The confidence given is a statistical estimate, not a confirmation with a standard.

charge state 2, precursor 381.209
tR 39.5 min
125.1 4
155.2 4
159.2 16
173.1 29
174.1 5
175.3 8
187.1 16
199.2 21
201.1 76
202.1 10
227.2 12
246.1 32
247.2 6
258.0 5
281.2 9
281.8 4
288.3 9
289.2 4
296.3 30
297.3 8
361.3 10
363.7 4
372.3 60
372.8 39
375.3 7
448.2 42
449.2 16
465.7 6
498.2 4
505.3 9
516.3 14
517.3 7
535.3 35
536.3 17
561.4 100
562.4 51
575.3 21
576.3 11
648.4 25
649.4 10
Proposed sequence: LSLSDAR 99%
Elemental formula: C31H56N10O12
Monoisotopic mass: 760.4079 Da
Share of listed intensity explained: 58%
Cleavages seen: 6 of 6
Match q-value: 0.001
Species: Prymnesium parvum
Measured neutral mass: 760.403 Da
Peak annotations:
a2	173.1
y1	175.3
b2	201.1
y2	246.1
y5++	281.2
b3-H2O	296.3
y3	361.3
parent-H2O++	372.3
y4	448.2
y4 13C	449.2
b5-H2O	498.2
b5	516.3
y5	561.4
y6	648.4
y6 13C	649.4

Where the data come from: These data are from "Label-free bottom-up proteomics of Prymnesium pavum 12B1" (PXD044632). Organism of origin: Prymnesium parvum. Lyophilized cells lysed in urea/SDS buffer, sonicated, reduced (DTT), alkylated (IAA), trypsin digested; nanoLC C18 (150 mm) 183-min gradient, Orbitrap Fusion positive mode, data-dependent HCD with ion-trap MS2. The sample: strain: 12B1; material: lyophilized cell pellet; extract: tryptic peptides (urea/SDS lysate). The peptides result from digestion with trypsin. Instrument: Orbitrap Fusion, CID. Fragment masses are of low resolution, good to about 0.5 m/z.